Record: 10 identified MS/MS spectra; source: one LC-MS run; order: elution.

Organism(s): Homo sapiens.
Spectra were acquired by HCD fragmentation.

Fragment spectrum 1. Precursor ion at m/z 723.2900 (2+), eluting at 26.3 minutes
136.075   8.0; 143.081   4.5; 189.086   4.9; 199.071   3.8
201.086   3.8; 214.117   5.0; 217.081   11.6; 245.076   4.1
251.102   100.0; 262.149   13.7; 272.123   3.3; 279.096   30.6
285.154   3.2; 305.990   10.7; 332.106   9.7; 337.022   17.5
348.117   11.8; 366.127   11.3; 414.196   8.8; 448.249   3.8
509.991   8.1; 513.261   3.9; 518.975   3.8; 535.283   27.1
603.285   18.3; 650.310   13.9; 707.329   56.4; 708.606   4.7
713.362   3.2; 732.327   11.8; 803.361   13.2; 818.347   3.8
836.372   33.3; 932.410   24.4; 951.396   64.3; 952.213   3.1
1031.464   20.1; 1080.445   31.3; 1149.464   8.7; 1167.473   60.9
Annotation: 262.149 y2 +SR, 448.249 y4 +SV, 535.283 y5 +S, 650.310 y6 +D, 707.329 y7 +G, 836.372 y8 +E, 951.396 y9 +D, 1080.445 y10 +E, 1167.473 y11 +S, 279.096 b2 +DY, 366.127 b3 +S, 1149.464 y11-H2O, 348.117 b3-H2O, 251.102 a2, 189.086 SE-CO internal, 199.071 SE-H2O internal, 217.081 SE internal, 245.076 ED internal, 332.106 SED internal, 136.075 Y immonium
Rank 1: DYSEDEGDSSVSR
ID confidence: highly likely

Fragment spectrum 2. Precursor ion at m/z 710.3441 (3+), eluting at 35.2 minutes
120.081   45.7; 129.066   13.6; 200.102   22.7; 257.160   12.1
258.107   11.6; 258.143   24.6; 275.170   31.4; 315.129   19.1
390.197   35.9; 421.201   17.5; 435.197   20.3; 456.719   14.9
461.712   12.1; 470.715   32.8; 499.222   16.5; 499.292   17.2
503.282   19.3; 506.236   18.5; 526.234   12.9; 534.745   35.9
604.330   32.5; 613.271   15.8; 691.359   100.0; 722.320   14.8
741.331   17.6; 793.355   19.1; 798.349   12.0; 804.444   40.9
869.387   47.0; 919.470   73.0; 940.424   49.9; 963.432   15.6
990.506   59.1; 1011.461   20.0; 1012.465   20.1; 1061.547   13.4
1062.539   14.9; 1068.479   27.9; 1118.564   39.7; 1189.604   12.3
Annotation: 275.170 y2 +QK, 390.197 y3 +D, 503.282 y4 +L, 604.330 y5 +T, 691.359 y6 +S, 804.444 y7 +I, 919.470 y8 +D, 990.506 y9 +A, 1061.547 y10 +A, 1118.564 y11 +G, 1189.604 y12 +A, 613.271 b5, 741.331 b6 +Q, 798.349 b7 +G, 869.387 b8 +A, 435.197 b8++, 940.424 b9 +A, 470.715 b9++, 1011.461 b10 +A, 506.236 b10++, 1068.479 b11 +G, 534.745 b11++, 257.160 y2-H2O, 258.143 y2-NH3, 461.712 b9-H2O++, 526.234 b11-NH3++, 129.066 GA internal, 200.102 AQ internal, 258.107 EQ internal, 315.129 EQG internal, 120.081 F immonium, 1012.465 b10 M+1
Rank 1: FAQHEQGAAAGAADISTLDQK
ID confidence: almost certain

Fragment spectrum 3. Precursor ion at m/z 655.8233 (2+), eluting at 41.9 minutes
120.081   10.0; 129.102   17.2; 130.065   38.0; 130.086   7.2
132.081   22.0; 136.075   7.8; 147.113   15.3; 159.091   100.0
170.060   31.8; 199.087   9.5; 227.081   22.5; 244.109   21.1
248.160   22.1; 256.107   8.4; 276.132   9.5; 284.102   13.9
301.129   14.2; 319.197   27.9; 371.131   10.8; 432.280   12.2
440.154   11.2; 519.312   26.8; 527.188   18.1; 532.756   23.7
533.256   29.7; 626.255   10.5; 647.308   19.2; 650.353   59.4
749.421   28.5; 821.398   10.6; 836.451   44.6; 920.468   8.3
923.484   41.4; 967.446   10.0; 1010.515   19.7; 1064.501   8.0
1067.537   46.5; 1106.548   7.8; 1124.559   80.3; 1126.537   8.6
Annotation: 147.113 y1 +K, 248.160 y2 +T, 319.197 y3 +A, 432.280 y4 +L, 519.312 y5 +S, 650.353 y6 +M, 749.421 y7 +V, 836.451 y8 +S, 923.484 y9 +S, 1010.515 y10 +S, 1067.537 y11 +G, 1124.559 y12 +G, 244.109 b2 +WG, 301.129 b3 +G, 129.102 y1-H2O, 130.086 y1-NH3, 1106.548 y12-H2O, 647.308 precursor-NH3++, 159.091 W immonium
Rank 1: WGGSSSVMSLATK
ID confidence: almost certain

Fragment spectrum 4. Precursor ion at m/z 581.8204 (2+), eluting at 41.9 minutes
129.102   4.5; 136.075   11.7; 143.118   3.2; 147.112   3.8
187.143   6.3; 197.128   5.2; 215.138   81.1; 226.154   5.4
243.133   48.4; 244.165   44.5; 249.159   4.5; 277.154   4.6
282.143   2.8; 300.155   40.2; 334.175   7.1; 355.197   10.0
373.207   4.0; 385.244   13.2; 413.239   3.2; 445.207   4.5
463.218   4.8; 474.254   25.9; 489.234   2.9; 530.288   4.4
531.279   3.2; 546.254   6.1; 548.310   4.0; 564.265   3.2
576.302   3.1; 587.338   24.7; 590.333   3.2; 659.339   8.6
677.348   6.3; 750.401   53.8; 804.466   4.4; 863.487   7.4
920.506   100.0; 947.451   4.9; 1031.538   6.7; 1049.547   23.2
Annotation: 147.112 y1 +K, 244.165 y2 +P, 373.207 y3 +E, 474.254 y4 +T, 587.338 y5 +I, 750.401 y6 +Y, 863.487 y7 +L, 920.506 y8 +G, 1049.547 y9 +E, 243.133 b2 +LE, 300.155 b3 +G, 413.239 b4 +L, 576.302 b5 +Y, 129.102 y1-H2O, 226.154 y2-H2O, 355.197 y3-H2O, 1031.538 y9-H2O, 282.143 b3-H2O, 215.138 a2, 385.244 a4, 548.310 a5, 249.159 LY-CO internal, 277.154 LY internal, 334.175 GLY internal, 463.218 EGLY internal, 136.075 Y immonium
Rank 1: LEGLYITEPK
ID confidence: almost certain

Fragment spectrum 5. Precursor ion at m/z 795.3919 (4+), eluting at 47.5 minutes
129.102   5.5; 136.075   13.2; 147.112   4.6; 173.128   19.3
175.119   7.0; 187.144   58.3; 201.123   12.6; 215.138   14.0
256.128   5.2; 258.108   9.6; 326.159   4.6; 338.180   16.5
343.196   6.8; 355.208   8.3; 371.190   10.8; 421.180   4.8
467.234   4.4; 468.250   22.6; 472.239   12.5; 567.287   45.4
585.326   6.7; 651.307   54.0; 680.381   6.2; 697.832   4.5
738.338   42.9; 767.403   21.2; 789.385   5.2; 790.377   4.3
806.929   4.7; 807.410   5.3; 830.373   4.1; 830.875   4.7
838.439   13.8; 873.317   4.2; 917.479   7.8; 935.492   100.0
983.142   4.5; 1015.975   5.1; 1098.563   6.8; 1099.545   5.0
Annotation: 147.112 y1 +K, 355.208 y3 +AH, 567.287 y5 +PD, 767.403 y7 +SL, 838.439 y8 +A, 935.492 y9 +P, 468.250 y9++, 1098.563 y10 +Y, 129.102 y1-H2O, 338.180 y3-NH3, 917.479 y9-H2O, 215.138 a2, 173.128 SI-CO internal, 201.123 SI internal, 256.128 PAS internal, 421.180 PDAH internal, 136.075 Y immonium
Rank 1: (ac)-LSFDPASEEVYAKSILC(cam)QYPASLPDAHK
ID confidence: highly likely

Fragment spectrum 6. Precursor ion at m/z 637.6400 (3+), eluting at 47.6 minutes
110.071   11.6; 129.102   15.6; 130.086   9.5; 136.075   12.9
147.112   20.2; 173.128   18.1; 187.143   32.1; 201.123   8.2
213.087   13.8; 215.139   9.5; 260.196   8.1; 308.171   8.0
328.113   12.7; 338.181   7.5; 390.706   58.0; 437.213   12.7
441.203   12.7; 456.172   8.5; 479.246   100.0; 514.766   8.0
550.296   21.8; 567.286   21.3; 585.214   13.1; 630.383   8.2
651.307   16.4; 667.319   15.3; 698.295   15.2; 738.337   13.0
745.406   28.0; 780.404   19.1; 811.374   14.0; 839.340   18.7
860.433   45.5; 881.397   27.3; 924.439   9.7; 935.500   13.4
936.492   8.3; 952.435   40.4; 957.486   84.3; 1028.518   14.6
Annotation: 147.112 y1 +K, 260.196 y2 +L, 187.143 y3++ +L, 630.383 y5 +QE, 745.406 y6 +D, 860.433 y7 +D, 957.486 y8 +P, 479.246 y8++, 1028.518 y9 +A, 514.766 y9++, 129.102 y1-H2O, 130.086 y1-NH3, 213.087 PD internal, 328.113 PDD internal, 456.172 PDDQ internal, 585.214 PDDQE internal, 698.295 PDDQEL internal, 110.071 H immonium
Rank 1: (ac)-GHELMLC(cam)APDDQELLK
ID confidence: highly likely

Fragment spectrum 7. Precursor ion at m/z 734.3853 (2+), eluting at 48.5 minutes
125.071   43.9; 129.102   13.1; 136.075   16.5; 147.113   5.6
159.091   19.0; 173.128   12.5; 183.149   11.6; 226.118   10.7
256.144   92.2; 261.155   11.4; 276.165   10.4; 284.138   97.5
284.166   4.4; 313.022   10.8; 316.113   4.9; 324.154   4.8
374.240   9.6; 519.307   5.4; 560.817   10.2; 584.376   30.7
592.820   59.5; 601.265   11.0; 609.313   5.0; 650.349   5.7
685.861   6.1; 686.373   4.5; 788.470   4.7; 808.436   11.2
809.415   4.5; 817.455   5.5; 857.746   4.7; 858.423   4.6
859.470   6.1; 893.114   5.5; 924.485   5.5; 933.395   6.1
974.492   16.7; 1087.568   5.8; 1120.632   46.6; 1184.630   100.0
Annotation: 147.113 y1 +K, 261.155 y2 +N, 374.240 y3 +L, 584.376 y5 +PL, 859.470 y7 +M(ox)Q, 974.492 y8 +D, 1087.568 y9 +L, 1184.630 y10 +P, 592.820 y10++, 685.861 y11++ +W, 284.138 b2 +PW, 129.102 y1-H2O, 1120.632 y10-CH4SO, 560.817 y10-CH4SO++, 256.144 a2, 226.118 QP internal, 601.265 PLDM(ox)Q internal, 159.091 W immonium
Rank 1: PWPLDM(ox)QPLLNK
ID confidence: almost certain

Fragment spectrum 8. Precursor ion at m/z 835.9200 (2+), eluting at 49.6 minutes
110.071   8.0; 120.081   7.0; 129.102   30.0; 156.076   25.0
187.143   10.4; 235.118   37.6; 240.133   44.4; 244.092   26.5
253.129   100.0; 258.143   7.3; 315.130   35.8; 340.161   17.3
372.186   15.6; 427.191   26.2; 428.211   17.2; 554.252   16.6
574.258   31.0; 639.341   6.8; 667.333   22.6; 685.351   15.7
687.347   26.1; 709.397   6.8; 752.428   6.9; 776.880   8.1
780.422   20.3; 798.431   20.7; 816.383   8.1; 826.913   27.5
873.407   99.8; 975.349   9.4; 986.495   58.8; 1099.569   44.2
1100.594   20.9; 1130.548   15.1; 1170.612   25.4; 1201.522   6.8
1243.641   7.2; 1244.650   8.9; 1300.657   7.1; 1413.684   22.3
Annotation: 156.076 y1 +H, 253.129 y2 +P, 340.161 y3 +S, 427.191 y4 +S, 574.258 y5 +F, 687.347 y6 +L, 816.383 y7 +E, 873.407 y8 +G, 986.495 y9 +L, 1099.569 y10 +L, 1170.612 y11 +A, 1413.684 y13 +NE, 258.143 b2 +EK, 372.186 b3 +N, 685.351 b6 +EAL, 798.431 b7 +L, 1244.650 b11, 235.118 y2-H2O, 240.133 b2-H2O, 554.252 b5-H2O, 667.333 b6-H2O, 780.422 b7-H2O, 826.913 precursor-H2O++, 244.092 NE internal, 315.130 NEA internal, 428.211 NEAL internal, 110.071 H immonium, 120.081 F immonium
Rank 1: EKNEALLGELFSSPH
ID confidence: almost certain

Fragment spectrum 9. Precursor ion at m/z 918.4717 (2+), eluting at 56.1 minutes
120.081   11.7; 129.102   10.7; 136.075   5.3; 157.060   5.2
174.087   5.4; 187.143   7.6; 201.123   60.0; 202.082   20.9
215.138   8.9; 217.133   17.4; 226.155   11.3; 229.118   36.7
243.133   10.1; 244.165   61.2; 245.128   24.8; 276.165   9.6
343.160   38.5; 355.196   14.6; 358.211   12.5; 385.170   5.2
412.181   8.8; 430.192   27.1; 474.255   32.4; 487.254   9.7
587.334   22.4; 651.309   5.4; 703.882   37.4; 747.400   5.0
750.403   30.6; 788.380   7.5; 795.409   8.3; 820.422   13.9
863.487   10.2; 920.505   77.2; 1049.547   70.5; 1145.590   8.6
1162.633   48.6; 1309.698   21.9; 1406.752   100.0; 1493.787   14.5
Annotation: 244.165 y2 +PK, 474.255 y4 +TE, 587.334 y5 +I, 750.403 y6 +Y, 863.487 y7 +L, 920.505 y8 +G, 1049.547 y9 +E, 1162.633 y10 +L, 1309.698 y11 +F, 1406.752 y12 +P, 703.882 y12++, 129.102 y1-H2O, 226.155 y2-H2O, 355.196 y3-H2O, 187.143 IT-CO internal, 215.138 IT internal, 217.133 PF-CO internal, 243.133 LE internal, 245.128 PF internal, 358.211 PFL internal, 487.254 PFLE internal, 120.081 F immonium, 136.075 Y immonium
Rank 1: (ac)-LNC(cam)PFLEGLYITEPK
ID confidence: highly likely

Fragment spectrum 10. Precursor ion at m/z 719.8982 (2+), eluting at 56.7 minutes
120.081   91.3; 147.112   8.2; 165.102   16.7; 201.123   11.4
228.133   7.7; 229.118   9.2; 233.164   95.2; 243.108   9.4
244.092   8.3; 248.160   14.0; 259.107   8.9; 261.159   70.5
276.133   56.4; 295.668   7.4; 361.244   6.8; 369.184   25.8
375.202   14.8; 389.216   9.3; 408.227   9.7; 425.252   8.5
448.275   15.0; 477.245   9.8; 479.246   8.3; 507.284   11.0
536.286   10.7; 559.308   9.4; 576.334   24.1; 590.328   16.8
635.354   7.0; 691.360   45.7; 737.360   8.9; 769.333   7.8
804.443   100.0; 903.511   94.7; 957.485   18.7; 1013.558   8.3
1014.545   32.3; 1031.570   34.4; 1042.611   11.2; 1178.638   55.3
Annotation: 147.112 y1 +K, 248.160 y2 +T, 361.244 y3 +L, 448.275 y4 +S, 576.334 y5 +Q, 691.360 y6 +D, 804.443 y7 +L, 903.511 y8 +V, 1031.570 y9 +Q, 1178.638 y10 +F, 261.159 b2 +FL, 408.227 b3 +F, 536.286 b4 +Q, 635.354 b5 +V, 559.308 y5-NH3, 1013.558 y9-H2O, 1014.545 y9-NH3, 507.284 y9-H2O++, 233.164 a2, 201.123 SL internal, 228.133 QV internal, 229.118 LD internal, 244.092 DQ internal, 276.133 FQ internal, 375.202 FQV internal, 389.216 LFQ internal, 120.081 F immonium
Rank 1: FLFQVLDQSLTK
ID confidence: almost certain